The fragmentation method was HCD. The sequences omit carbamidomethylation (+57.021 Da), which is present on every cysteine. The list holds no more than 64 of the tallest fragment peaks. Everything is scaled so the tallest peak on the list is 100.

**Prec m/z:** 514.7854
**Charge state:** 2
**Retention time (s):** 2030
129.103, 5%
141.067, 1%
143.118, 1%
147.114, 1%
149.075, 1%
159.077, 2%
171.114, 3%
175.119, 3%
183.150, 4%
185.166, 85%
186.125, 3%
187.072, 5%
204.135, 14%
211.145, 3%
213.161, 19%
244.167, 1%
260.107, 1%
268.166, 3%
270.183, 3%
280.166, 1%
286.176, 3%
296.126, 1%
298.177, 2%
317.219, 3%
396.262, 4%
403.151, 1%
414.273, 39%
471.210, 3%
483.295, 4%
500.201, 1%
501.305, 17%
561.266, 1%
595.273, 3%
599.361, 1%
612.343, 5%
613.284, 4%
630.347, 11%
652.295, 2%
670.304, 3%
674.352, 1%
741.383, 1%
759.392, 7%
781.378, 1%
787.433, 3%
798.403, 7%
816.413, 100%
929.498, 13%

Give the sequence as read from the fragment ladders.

The precursor at m/z 514.7854, charge 2+, has a neutral mass of 1027.556 Da.

Reading the y ions from the C-terminus, with water plus a proton (19.018) as the start:
y1 147.114: +128.096 = K
y2 204.135: +57.021 = G
y3 317.219: +113.084 = L/I
y4 414.273: +97.054 = P
y5 501.305: +87.032 = S
y6 630.347: +129.042 = E
y7 759.392: +129.045 = E
y8 816.413: +57.021 = G
y9 929.498: +113.085 = L/I
From the final y ion to the whole peptide (MH+): 99.07 = V

From the N-terminus, the b series, with one proton (1.007) as its origin:
b2 213.161: +212.154 = a gap (could be L/I + V, in either order)
b3 270.183: +57.022 = G

The spectrum is assigned to VLGEESPLGK, calculated mass 1027.555 Da. Caveat: nothing in these steps tells L from I.

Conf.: near certain, 99%
Annotation: 147.114 = y1; 204.135 = y2; 317.219 = y3; 414.273 = y4; 501.305 = y5; 630.347 = y6; 759.392 = y7; 816.413 = y8; 929.498 = y9; 213.161 = b2; 270.183 = b3; 129.103 = y1-H2O; 186.125 = y2-H2O; 396.262 = y4-H2O; 483.295 = y5-H2O; 612.343 = y6-H2O; 741.383 = y7-H2O; 798.403 = y8-H2O; 185.166 = a2; 143.118 = LG-CO internal; 159.077 = GE-CO internal; 171.114 = LG internal; 183.150 = PL-CO internal; 187.072 = GE internal; 211.145 = PL internal; 268.166 = PLG internal; 280.166 = SPL-H2O internal; 298.177 = SPL internal; 403.151 = GEES internal